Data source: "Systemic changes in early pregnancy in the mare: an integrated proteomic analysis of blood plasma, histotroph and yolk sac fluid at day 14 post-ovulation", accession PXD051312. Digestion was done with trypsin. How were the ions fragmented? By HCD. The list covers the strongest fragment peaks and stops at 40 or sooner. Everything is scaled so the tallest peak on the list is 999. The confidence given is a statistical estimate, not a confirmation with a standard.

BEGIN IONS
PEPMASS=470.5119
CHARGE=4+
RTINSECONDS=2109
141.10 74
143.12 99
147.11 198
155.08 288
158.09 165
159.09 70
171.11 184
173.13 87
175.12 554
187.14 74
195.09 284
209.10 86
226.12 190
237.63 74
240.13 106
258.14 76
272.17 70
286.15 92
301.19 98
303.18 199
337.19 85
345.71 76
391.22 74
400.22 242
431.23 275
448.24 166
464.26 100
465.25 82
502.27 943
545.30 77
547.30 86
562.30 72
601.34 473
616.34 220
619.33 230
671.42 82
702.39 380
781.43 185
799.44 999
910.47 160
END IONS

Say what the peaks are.
175.12 (y1 +R), 303.18 (y2 +Q), 431.23 (y3 +Q), 502.27 (y4 +A), 601.34 (y5 +V), 702.39 (y6 +T), 799.44 (y7 +P), 400.22 (y7^2), 155.08 (b2 +GP), 619.33 (b6), 240.13 (b7^3 +V), 158.09 (y1-NH3), 286.15 (y2-NH3), 781.43 (y7-H2O), 391.22 (y7-H2O^2), 464.26 (b5-H2O), 143.12 (internal VA-CO), 171.11 (internal VA), 209.10 (internal AH), 226.12 (internal PQ), 465.25 (internal QKAH)

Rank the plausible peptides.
{"GPQKAHVSFKPTVAQQR": "99%"}

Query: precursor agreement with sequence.
Since the calculated m/z is 470.5129, the error works out to -2.1 ppm.

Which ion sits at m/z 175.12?
Identity of m/z 175.12: y1 - the last residue (R), charge 1+.